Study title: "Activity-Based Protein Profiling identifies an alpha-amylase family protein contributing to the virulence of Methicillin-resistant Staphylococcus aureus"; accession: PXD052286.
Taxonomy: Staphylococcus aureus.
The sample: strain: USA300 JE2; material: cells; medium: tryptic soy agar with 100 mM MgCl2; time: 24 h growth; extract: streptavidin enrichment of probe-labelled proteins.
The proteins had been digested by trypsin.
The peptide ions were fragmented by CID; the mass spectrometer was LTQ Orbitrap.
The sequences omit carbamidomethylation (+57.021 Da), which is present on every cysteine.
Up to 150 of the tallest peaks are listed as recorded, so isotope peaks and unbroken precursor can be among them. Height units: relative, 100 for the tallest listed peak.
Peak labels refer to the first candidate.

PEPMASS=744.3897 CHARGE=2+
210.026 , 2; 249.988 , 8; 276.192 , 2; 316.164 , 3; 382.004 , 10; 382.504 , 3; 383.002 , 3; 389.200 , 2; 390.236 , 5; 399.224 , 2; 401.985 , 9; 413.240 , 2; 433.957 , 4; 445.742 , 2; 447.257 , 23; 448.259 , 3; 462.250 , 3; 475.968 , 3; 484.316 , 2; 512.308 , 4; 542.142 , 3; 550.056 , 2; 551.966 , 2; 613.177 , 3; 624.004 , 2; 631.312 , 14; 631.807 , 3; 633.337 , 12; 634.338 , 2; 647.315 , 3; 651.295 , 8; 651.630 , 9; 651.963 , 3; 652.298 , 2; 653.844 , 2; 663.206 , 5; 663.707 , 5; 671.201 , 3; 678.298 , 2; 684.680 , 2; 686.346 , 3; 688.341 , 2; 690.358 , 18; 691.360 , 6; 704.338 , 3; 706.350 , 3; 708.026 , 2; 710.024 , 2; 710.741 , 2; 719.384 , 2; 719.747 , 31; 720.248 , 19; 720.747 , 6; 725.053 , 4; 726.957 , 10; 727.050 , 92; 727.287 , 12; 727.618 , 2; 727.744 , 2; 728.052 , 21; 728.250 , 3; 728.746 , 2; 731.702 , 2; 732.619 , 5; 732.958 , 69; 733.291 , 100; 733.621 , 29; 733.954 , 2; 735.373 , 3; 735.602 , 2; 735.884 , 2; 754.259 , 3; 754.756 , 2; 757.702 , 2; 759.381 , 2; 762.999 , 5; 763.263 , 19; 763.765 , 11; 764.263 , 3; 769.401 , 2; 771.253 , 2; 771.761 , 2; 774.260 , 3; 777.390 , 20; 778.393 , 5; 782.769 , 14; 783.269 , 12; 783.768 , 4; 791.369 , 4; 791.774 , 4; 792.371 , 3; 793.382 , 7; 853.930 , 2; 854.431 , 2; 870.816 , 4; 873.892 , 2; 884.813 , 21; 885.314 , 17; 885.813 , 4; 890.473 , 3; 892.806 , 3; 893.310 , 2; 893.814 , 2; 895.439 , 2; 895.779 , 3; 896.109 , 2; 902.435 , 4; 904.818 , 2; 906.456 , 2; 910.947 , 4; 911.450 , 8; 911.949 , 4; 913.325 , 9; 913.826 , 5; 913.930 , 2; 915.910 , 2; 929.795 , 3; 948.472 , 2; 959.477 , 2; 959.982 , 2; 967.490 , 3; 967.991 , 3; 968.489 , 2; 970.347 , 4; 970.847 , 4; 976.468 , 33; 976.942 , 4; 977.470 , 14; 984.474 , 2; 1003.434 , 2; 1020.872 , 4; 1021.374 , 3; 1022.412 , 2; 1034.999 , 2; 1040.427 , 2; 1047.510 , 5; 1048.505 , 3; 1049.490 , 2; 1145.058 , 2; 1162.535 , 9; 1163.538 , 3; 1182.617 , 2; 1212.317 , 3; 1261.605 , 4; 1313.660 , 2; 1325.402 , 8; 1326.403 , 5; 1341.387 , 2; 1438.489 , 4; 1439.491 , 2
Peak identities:
462.250	y4
719.384	y7
976.468	y9
1047.510	y10
1162.535	y11
1261.605	y12
631.312	y12(2+)
512.308	b5
1182.617	b12
1313.660	b13
895.439	b9-H2O
484.316	a5
735.884	parent-NH3(2+)
631.807	y12(2+) iso1
977.470	y9 iso1
1048.505	y10 iso1
1163.538	y11 iso1
Leading candidate: ILVDAPCSGLGVMR (very likely, 90%)
Modifications: only the fixed ones
Precursor mass error: +0.8 ppm
Matched intensity: 10%
Stretches of unproven order: P6-C7, S8-L10, G11-V12